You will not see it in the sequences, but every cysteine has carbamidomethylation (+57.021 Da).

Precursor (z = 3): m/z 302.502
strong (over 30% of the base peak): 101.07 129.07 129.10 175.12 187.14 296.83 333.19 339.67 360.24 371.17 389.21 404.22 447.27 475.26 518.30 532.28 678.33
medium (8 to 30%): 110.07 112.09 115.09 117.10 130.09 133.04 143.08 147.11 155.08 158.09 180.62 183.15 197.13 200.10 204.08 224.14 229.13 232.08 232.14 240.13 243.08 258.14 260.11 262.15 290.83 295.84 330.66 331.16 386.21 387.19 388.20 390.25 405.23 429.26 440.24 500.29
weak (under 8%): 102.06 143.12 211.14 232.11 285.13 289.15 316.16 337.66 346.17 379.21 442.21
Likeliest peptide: KVCASGKR - very likely, 90%
PTMs: only the fixed ones; Chemical formula: C36H68N14O11S; Monoisotopic mass: 904.4913 Da; Matched intensity: 40%; Order taken from the database: G6-K7
Fragment matches: 175.12 [y1]; 360.24 [y3]; 180.62 [y3^2]; 447.27 [y4]; 224.14 [y4^2]; 518.30 [y5]; 678.33 [y6]; 339.67 [y6^2]; 389.21 [y7^2]; 388.20 [b3]; 158.09 [y1-NH3]; 429.26 [y4-H2O]; 500.29 [y5-H2O]; 330.66 [y6-H2O^2]; 331.16 [y6-NH3^2]; 211.14 [b2-NH3]; 371.17 [b3-NH3]; 442.21 [b4-NH3]; 296.83 [prec-NH3^3]; 112.09 [Imm-R-NH3]; 133.04 [Imm-C(cam)]

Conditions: Source organism: Homo sapiens. Recorded for this sample: material: cell line; strain: PEO1. Peptides were generated by digestion with trypsin. These are HCD spectra.